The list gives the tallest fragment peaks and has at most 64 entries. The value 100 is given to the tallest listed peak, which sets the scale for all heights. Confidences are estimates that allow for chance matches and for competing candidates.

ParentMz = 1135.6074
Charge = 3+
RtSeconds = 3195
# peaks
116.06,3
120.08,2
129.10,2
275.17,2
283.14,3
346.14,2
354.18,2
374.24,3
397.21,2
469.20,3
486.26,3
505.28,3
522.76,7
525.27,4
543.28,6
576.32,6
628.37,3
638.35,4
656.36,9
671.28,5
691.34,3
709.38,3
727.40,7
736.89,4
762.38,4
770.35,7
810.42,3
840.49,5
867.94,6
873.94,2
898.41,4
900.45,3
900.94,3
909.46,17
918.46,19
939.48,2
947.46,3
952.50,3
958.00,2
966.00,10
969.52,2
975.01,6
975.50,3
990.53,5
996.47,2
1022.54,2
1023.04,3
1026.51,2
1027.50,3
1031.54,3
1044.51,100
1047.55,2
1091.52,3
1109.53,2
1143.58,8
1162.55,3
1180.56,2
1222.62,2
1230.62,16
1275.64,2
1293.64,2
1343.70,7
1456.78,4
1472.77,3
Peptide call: ALTEAGIAIENKNFFDTLLLSVPGQADAMVQK
Posterior probability: 90%
Calculated monoisotopic mass: 3403.7697 Da
Error: +9.0 ppm
Backbone bonds with an ion: 22 of 31
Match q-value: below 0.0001
Protein: Glycine dehydrogenase (decarboxylating) (gcvP, B2UNH4)
Position in protein: 368-399
Measured neutral mass: 3403.800 Da
Residues whose order the peaks leave open: A1-A5, N11-F14, G24-Q25, Q31-K32
Identified fragments: 275.17 y2; 374.24 y3; 505.28 y4; 576.32 y5; 691.34 y6; 762.38 y7; 947.46 y9; 1044.51 y10; 522.76 y10(2+); 1143.58 y11; 1230.62 y12; 1343.70 y13; 1456.78 y14; 486.26 b5; 543.28 b6; 656.36 b7; 727.40 b8; 840.49 b9; 969.52 b10; 1472.77 b14; 736.89 b14(2+); 810.42 b15(2+); 867.94 b16(2+); 918.46 b17(2+); 975.01 b18(2+); 1031.54 b19(2+); 129.10 y1-18; 1026.51 y10-18; 1027.50 y10-17; 958.00 y18-18(2+); 397.21 b4-18; 525.27 b6-18; 638.35 b7-18; 709.38 b8-18; 909.46 b17-18(2+); 966.00 b18-18(2+); 1022.54 b19-18(2+); 1023.04 b19-17(2+); 283.14 int. PGQ; 354.18 int. PGQA; 120.08 immonium F

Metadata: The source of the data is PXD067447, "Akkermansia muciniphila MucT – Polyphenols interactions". Material from Akkermansia muciniphila ATCC BAA-835 was analysed. Recorded for this sample: strain: MucT (ATCC BAA-835); material: cells; medium: basal medium; treatment: vehicle control; time: 12 h. Protein cleavage by trypsin. Data were collected with HCD fragmentation on Orbitrap Exploris 480.